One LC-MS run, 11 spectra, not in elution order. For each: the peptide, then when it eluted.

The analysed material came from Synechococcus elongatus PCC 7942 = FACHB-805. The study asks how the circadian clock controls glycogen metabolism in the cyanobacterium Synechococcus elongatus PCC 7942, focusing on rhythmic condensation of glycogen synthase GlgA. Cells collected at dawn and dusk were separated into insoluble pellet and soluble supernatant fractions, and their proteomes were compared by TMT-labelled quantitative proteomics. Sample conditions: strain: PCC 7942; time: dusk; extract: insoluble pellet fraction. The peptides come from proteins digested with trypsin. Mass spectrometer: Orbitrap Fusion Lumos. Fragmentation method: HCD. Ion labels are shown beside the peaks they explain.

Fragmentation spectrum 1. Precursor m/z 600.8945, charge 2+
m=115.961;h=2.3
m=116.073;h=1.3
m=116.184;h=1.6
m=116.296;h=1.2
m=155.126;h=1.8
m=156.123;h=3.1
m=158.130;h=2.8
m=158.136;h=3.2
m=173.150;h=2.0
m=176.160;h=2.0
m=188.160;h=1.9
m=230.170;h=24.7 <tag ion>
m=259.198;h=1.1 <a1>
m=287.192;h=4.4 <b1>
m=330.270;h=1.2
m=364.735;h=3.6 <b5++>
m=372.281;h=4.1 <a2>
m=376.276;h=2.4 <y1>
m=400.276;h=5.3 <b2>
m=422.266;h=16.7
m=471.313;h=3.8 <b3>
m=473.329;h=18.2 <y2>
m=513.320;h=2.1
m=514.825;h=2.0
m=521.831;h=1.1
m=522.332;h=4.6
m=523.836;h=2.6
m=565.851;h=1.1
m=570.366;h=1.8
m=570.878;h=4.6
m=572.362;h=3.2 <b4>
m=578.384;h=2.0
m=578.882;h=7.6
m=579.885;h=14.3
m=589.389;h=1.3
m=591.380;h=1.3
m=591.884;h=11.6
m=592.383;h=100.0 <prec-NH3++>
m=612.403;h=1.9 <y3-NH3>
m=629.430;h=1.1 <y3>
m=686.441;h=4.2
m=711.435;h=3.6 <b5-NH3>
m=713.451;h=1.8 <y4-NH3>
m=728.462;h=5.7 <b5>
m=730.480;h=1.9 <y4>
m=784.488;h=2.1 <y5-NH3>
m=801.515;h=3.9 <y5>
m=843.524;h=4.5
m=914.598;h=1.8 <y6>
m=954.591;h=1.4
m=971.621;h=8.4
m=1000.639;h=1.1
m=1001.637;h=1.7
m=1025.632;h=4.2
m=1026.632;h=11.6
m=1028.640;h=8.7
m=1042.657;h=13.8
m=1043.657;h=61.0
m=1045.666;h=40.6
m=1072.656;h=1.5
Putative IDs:
1. (tmt)-GLATRPK(tmt) | 99%
tR = 54.0 min

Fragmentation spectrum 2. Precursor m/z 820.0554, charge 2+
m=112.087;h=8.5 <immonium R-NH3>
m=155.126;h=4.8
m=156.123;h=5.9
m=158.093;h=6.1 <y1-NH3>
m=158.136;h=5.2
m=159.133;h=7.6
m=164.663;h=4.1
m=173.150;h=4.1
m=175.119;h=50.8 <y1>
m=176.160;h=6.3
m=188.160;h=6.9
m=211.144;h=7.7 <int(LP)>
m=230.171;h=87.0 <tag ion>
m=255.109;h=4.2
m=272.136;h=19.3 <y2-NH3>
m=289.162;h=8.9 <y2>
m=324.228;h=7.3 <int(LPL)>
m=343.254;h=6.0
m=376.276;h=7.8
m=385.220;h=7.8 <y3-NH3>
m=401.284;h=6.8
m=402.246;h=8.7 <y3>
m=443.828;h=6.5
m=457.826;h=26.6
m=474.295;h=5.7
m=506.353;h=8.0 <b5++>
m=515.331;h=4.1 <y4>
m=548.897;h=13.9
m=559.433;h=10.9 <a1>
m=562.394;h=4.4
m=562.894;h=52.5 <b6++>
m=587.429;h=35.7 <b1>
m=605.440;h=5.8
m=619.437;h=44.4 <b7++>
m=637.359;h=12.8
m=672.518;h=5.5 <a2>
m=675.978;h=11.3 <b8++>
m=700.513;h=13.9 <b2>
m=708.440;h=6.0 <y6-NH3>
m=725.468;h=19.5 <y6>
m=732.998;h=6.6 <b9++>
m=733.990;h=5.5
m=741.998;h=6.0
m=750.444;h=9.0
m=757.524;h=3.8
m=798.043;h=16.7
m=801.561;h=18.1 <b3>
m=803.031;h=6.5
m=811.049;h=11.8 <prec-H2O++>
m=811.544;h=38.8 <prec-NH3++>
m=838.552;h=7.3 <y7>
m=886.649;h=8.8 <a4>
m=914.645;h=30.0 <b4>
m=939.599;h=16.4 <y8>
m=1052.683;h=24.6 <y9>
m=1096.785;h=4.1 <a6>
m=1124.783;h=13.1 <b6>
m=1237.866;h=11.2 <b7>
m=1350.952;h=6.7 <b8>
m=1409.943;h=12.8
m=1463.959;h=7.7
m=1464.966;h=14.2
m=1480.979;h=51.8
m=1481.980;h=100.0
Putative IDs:
1. (tmt)-K(tmt)ITLPLLLNR | 99%
tR = 81.1 min

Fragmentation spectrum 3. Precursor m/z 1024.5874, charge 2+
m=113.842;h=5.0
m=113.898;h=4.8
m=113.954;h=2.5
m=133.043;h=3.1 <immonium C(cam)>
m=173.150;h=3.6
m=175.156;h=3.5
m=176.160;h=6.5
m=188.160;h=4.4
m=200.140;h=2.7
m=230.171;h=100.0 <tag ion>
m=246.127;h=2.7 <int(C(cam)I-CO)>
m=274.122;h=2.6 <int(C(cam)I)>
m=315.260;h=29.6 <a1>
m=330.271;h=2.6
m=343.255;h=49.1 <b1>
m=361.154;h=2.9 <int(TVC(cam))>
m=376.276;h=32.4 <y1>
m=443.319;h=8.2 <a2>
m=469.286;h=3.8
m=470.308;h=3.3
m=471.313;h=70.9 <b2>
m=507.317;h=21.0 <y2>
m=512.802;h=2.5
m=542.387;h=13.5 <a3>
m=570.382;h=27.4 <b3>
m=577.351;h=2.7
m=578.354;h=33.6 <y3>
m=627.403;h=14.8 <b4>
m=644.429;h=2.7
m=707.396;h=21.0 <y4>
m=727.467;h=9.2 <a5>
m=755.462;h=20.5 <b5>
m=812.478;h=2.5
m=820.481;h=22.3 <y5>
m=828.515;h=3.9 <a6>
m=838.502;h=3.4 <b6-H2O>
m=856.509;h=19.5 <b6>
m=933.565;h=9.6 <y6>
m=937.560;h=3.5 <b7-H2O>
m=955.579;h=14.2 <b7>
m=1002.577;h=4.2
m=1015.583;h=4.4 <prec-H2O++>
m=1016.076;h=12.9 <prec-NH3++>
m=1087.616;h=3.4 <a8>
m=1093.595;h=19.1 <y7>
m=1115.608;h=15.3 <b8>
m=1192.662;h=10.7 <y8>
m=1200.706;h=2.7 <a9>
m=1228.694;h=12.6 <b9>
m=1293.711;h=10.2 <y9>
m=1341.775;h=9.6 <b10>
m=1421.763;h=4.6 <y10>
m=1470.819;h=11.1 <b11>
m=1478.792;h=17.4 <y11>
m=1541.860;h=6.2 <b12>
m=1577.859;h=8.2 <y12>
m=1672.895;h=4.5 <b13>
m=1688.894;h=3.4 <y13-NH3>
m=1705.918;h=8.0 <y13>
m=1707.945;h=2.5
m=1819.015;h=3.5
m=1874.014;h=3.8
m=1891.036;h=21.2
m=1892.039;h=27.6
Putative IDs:
1. (tmt)-IQVGQTVC(cam)ILEAMK(tmt) | 99%
tR = 90.1 min

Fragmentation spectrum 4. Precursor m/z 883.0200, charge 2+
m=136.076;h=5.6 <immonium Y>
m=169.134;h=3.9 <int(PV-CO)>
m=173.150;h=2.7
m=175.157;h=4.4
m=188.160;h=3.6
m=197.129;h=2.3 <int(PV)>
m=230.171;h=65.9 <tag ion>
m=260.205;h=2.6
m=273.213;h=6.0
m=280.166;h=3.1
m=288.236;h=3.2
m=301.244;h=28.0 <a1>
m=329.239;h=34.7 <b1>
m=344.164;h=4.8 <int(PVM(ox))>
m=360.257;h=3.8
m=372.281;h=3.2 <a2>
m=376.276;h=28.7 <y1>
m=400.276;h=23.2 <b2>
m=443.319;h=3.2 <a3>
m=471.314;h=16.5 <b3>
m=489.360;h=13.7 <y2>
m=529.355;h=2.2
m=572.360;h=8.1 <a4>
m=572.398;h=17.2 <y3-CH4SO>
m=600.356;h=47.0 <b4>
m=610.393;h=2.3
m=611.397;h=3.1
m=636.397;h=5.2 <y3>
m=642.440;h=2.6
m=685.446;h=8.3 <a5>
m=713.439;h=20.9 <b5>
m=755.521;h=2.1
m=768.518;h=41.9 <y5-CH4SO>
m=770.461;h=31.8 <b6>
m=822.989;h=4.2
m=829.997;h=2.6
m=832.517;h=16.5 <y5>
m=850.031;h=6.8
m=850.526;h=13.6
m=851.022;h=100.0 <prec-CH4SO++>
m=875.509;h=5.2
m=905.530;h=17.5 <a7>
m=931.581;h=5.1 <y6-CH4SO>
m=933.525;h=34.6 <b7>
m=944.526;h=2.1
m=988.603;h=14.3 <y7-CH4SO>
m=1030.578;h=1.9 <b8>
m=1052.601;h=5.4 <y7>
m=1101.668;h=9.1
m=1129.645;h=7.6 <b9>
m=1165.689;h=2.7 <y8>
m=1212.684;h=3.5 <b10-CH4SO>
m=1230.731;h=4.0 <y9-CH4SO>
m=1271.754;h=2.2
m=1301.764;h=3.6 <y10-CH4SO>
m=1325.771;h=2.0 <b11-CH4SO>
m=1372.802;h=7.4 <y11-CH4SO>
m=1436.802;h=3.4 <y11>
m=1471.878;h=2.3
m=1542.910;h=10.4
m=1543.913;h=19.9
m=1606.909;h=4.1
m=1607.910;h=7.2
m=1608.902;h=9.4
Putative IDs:
1. (tmt)-VAAEIGYPVM(ox)IK(tmt) | 99%
tR = 75.7 min

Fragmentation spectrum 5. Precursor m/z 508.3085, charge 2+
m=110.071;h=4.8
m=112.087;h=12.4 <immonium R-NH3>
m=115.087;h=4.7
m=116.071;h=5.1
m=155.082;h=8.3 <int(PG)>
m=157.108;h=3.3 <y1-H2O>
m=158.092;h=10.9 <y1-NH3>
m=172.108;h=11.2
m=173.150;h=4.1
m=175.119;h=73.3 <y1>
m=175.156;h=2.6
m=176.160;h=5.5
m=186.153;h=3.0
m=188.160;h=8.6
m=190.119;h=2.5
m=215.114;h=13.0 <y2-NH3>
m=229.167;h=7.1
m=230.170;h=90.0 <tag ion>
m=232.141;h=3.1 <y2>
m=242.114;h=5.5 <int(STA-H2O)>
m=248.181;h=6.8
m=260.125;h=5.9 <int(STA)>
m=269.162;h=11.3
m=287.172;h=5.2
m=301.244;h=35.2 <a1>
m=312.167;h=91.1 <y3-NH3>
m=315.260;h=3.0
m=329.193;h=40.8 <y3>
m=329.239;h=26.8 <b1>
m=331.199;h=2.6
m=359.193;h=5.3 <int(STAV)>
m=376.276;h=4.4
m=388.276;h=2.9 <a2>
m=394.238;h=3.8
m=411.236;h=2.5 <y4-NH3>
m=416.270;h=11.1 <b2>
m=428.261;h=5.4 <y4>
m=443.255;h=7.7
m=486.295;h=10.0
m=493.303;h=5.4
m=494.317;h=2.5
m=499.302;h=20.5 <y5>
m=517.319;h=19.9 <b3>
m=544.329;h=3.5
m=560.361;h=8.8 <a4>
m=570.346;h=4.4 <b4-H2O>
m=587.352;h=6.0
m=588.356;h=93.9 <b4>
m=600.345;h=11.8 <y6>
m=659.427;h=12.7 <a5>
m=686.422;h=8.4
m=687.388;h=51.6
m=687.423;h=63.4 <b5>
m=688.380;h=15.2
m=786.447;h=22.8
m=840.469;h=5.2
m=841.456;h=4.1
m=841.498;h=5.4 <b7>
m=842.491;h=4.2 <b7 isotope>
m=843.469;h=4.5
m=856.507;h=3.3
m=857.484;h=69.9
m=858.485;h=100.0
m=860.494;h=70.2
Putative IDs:
1. (tmt)-VSTAVPGR | 99%
tR = 55.8 min

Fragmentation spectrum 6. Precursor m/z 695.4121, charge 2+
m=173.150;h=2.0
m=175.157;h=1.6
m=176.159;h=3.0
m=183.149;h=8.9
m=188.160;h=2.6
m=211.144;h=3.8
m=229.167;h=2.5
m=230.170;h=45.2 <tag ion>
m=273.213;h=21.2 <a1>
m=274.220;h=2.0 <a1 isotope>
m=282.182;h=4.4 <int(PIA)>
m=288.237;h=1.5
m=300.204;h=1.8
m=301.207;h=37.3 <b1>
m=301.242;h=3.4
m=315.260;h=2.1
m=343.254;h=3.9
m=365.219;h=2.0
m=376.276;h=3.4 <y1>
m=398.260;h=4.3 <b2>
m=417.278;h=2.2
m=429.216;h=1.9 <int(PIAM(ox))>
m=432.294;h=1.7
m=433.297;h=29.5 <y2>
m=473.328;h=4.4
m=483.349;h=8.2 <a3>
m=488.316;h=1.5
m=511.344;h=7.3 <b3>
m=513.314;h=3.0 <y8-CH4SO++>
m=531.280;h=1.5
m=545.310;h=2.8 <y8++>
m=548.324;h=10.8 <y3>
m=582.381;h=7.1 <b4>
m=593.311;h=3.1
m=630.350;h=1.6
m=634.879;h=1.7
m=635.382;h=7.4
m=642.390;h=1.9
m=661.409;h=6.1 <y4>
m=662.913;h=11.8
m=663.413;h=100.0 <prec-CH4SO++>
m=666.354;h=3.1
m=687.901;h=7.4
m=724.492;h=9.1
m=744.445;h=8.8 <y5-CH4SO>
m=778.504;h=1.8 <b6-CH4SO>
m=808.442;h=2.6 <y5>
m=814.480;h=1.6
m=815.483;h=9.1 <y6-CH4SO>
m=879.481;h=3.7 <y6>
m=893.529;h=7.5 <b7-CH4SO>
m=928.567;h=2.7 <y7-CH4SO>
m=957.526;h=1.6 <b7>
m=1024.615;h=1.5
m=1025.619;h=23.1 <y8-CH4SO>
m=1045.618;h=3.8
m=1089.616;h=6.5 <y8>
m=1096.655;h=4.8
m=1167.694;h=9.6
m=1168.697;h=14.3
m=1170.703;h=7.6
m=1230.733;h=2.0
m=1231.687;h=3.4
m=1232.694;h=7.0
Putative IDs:
1. (tmt)-APIAM(ox)IDGK(tmt) | 99%
tR = 64.8 min

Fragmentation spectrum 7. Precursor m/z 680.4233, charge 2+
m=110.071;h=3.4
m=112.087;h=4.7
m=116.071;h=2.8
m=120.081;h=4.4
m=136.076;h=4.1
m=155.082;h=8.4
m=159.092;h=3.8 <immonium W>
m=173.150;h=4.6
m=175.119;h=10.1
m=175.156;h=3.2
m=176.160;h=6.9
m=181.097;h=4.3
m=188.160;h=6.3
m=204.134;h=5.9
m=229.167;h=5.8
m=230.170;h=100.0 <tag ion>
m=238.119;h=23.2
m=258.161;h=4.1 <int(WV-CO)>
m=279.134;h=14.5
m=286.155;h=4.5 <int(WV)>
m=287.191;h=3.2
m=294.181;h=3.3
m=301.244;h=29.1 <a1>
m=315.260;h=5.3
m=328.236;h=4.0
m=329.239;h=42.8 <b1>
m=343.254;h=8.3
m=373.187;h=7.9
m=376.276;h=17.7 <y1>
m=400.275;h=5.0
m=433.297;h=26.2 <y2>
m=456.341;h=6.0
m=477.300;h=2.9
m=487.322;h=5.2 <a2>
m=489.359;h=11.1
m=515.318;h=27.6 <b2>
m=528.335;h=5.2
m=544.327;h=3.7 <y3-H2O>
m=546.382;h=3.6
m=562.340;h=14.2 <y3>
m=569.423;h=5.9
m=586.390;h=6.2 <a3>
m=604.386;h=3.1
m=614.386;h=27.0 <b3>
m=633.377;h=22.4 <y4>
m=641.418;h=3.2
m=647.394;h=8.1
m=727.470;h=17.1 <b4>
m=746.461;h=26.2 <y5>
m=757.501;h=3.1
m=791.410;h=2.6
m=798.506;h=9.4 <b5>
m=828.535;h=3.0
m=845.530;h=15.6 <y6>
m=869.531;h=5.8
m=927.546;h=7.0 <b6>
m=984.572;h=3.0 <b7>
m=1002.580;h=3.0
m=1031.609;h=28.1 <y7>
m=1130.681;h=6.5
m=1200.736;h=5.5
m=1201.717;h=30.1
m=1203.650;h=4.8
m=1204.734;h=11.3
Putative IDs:
1. (tmt)-VWVLAEGK(tmt) | 99%
tR = 79.9 min

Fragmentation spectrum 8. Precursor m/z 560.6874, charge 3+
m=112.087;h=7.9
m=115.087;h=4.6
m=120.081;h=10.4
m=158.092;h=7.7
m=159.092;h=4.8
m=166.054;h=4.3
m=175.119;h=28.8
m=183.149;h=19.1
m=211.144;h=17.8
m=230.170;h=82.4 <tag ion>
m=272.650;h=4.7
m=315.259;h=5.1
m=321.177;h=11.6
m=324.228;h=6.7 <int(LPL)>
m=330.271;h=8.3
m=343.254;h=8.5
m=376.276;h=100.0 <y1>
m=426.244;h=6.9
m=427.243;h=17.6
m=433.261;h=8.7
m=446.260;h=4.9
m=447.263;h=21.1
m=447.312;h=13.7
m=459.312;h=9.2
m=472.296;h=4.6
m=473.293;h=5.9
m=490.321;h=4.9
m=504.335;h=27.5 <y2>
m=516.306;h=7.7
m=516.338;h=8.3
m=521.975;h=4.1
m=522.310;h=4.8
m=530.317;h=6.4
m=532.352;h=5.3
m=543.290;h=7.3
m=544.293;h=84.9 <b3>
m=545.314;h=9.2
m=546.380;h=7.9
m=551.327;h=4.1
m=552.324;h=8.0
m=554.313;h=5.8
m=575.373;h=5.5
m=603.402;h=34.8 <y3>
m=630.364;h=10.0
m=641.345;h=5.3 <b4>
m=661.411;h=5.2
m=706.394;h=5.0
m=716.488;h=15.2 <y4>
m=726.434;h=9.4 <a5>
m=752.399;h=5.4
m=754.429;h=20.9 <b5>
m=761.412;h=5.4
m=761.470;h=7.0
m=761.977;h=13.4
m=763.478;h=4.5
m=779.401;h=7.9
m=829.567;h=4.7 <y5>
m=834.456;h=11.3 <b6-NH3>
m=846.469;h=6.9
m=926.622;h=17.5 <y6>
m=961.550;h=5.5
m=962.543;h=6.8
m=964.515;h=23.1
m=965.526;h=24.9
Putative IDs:
1. (tmt)-EGQPLPLIVQK(tmt) | 99%
tR = 74.8 min

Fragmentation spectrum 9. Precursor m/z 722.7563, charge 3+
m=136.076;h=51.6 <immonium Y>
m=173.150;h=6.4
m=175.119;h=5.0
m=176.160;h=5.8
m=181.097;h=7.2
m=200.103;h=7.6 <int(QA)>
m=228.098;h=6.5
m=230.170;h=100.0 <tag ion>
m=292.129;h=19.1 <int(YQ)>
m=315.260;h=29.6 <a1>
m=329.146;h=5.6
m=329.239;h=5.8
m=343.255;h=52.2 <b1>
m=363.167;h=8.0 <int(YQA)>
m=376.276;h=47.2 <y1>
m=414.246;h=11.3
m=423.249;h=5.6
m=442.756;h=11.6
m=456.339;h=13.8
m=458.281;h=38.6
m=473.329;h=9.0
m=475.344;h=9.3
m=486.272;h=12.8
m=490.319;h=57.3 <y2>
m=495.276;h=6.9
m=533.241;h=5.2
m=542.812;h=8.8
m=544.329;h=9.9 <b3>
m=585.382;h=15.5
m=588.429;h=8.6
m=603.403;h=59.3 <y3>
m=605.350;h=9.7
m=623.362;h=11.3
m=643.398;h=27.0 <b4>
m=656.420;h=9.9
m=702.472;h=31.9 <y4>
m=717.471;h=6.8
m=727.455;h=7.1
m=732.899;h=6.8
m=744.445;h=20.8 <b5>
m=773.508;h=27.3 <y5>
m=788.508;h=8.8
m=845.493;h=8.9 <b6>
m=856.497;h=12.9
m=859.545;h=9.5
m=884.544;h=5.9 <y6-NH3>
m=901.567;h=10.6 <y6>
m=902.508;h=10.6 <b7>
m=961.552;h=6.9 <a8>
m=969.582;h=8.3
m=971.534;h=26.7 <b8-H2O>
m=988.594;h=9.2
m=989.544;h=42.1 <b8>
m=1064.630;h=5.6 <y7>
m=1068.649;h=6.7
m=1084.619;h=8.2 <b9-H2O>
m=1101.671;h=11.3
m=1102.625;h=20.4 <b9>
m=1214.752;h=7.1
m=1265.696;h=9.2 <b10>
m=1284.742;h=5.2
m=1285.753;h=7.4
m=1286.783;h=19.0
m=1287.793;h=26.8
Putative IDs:
1. (tmt)-LNSVTTGSIYQAVINK(tmt) | 99%
tR = 82.5 min

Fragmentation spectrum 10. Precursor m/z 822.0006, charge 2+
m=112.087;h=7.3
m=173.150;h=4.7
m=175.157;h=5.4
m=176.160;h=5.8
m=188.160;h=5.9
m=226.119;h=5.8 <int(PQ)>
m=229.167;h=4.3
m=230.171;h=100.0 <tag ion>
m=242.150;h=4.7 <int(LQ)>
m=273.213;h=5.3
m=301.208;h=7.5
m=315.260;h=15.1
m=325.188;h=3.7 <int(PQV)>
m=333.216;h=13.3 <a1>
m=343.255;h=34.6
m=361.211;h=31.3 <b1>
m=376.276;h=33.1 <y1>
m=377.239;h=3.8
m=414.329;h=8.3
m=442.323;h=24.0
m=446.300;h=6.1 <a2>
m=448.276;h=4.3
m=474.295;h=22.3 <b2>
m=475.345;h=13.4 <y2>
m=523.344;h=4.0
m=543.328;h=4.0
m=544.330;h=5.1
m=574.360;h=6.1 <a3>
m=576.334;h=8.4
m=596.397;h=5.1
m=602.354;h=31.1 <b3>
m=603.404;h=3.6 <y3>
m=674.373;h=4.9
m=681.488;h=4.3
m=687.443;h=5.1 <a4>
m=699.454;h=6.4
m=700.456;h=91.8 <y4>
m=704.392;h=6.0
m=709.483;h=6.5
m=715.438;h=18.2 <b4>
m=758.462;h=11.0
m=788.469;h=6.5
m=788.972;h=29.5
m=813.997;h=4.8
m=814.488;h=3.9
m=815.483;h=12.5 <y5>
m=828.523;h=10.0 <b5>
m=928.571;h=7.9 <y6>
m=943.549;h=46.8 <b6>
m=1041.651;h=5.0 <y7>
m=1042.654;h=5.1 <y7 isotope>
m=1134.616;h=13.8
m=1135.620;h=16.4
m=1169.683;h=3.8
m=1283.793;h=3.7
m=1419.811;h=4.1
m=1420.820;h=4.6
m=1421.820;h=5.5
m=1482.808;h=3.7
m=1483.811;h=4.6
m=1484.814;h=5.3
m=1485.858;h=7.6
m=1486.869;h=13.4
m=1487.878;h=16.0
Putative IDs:
1. (tmt)-MLQLLDPQVK(tmt) | 99%
tR = 86.0 min

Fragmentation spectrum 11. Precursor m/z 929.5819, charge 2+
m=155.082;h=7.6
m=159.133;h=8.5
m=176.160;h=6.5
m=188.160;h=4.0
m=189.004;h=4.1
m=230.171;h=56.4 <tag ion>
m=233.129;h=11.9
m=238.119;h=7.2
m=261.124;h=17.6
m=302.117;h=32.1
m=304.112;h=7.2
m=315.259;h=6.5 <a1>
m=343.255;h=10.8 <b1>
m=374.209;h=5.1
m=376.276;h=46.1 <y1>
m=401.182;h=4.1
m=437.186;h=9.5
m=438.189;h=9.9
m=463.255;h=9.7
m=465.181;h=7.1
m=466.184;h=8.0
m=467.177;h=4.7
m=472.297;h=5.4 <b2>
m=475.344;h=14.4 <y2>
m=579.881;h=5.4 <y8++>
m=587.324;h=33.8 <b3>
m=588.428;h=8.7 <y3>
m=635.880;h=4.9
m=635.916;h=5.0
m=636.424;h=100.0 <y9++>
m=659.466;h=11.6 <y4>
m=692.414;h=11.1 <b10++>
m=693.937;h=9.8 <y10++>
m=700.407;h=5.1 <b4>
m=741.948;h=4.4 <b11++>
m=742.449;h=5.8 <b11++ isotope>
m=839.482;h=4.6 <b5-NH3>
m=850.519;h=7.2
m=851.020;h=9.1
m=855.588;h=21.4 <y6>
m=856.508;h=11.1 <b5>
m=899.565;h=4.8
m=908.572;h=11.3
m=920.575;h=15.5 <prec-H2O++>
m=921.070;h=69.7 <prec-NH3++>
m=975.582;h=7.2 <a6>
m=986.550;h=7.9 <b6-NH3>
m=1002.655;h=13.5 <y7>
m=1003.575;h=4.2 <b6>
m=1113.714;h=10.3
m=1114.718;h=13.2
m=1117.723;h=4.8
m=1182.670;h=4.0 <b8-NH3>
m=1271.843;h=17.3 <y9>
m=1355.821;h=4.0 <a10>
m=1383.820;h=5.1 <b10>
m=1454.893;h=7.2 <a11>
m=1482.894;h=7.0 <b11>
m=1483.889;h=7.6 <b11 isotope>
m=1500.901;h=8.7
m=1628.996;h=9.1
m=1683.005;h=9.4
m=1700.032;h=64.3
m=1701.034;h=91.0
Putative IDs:
1. (tmt)-LEDIRFPVALVK(tmt) | 99%
tR = 86.4 min